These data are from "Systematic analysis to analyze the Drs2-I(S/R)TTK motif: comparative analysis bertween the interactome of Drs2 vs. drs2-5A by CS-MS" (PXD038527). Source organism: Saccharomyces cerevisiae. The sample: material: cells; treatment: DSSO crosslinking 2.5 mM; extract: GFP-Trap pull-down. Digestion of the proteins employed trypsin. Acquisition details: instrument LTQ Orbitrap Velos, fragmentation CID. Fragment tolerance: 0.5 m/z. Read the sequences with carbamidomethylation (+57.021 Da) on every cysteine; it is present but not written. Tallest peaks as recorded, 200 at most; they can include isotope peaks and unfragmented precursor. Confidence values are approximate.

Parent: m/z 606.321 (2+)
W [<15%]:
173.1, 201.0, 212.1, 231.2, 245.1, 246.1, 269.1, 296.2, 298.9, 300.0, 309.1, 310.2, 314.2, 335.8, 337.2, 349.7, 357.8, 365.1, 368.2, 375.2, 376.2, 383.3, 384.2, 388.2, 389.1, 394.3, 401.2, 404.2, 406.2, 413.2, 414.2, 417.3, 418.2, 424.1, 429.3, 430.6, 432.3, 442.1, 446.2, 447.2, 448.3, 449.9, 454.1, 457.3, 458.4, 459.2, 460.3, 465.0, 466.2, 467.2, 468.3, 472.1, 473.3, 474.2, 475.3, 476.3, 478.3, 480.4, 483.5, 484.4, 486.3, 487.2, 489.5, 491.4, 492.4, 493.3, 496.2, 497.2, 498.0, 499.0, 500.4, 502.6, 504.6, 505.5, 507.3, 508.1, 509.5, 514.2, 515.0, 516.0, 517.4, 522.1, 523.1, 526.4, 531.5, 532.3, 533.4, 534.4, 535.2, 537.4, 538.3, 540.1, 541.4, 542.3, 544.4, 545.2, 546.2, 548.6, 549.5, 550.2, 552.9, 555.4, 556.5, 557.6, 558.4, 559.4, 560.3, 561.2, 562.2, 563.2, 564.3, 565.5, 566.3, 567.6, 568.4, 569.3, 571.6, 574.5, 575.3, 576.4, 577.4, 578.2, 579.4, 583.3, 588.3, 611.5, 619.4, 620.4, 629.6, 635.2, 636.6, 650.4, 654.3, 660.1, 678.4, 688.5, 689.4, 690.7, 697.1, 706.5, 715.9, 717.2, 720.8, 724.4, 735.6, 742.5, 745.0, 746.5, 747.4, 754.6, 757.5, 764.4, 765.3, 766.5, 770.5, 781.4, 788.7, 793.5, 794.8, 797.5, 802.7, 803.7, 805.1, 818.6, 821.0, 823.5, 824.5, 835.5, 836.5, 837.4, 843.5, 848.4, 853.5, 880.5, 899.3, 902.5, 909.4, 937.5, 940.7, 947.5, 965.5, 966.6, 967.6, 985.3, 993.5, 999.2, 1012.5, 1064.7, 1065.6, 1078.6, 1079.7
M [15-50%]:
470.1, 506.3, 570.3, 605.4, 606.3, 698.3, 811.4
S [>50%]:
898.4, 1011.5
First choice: SLISLDLCYK 99%
Modifications: only the fixed ones; Explained intensity: 40%; Bonds covered: 8 of 9; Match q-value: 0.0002; Neutral mass: 1210.627 Da; Residues the ladder does not order: S1-L2
Peaks accounted for: 898.4 -> y7 | 1011.5 -> y8 | 506.3 -> y8(2+) | 698.3 -> y5 | 811.4 -> y6 | 470.1 -> y3 | 201.0 -> b2 | 314.2 -> b3 | 496.2 -> b5-H2O | 401.2 -> b4 | 383.3 -> b4-H2O | 173.1 -> a2 | 310.2 -> y2 | 724.4 -> b7-H2O | 742.5 -> b7 | 902.5 -> b8 | 993.5 -> y8-H2O | 296.2 -> b3-H2O | 899.3 -> y7 13C | 1065.6 -> b9 | 1012.5 -> y8 13C | 583.3 -> y4 | 384.2 -> b4-H2O 13C